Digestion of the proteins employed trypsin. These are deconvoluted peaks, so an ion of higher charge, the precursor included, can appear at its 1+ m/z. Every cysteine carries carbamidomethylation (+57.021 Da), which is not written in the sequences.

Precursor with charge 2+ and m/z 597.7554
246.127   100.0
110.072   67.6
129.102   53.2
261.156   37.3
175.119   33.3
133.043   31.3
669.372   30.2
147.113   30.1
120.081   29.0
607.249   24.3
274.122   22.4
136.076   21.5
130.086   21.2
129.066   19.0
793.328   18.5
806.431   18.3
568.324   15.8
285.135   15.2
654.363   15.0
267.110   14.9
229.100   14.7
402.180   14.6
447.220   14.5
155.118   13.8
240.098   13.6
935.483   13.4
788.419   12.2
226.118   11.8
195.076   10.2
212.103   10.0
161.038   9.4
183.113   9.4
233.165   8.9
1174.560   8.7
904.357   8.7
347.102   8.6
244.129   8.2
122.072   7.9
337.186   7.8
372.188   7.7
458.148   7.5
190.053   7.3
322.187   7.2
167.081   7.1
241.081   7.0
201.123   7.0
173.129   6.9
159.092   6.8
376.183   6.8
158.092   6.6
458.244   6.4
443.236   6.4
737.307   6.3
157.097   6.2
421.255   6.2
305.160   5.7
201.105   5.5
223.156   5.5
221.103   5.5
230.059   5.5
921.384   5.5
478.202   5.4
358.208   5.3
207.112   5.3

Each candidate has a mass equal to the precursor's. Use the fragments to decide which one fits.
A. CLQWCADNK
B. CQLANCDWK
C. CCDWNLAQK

A

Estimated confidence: confident
Peak annotations:
147.113,y_1
261.156,y_2
376.183,y_3
447.220,y_4
607.249,y_5
793.328,y_6
921.384,y_7
274.122,b_2
402.180,b_3
129.102,y_1-H2O
130.086,y_1-NH3
244.129,y_2-NH3
904.357,y_7-NH3
133.043,a_1
246.127,a_2
347.102,int. CAD
159.092,immonium W